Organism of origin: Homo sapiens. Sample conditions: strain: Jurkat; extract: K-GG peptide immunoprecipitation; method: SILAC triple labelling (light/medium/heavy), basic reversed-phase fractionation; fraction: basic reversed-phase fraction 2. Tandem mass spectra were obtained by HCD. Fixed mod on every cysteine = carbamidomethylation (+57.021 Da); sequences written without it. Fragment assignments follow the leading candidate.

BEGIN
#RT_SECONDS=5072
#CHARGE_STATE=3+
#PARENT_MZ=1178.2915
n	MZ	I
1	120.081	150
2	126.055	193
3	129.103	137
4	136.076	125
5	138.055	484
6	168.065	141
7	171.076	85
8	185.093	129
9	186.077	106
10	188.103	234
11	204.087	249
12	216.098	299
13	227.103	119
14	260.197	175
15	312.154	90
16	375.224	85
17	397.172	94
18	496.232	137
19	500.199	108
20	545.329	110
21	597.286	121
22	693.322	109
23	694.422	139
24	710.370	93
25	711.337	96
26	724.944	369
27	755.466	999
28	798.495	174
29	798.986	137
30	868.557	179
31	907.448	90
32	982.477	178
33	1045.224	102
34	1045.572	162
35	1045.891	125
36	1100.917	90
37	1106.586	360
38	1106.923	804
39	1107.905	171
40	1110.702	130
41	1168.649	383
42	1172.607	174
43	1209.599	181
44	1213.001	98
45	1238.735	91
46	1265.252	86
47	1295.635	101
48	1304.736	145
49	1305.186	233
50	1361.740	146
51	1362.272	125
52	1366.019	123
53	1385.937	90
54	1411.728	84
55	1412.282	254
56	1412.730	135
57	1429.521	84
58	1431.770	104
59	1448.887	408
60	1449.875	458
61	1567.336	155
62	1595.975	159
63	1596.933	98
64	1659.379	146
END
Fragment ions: y10 (1110.702); y11 (1238.735); y13 (1448.887); y13++ (724.944); y14 (1595.975); y14++ (798.495); y21++ (1168.649); y29++ (1567.336); y31++ (1659.379); b2 (216.098); b7 (711.337); b10 (982.477); b7-H2O (693.322); b9-H2O (907.448); a2 (188.103); p-NH3+++ (1172.607); PDV internal (312.154); PSPD internal (397.172); PGTED internal (500.199); PSPDVT internal (597.286); imm(F) (120.081)
Top candidate: NTPSPDVTLGTNPGTEDIQFPIQKIPLGLDLKN (90%)
Modifications: none; Elemental formula: C157H254N40O52; Theoretical neutral mass: 3531.8461 Da; From protein: SURP and G-patch domain-containing protein 2 (SUGP2, Q8IX01); Taxon: Homo sapiens; Observed mass: 3531.853 Da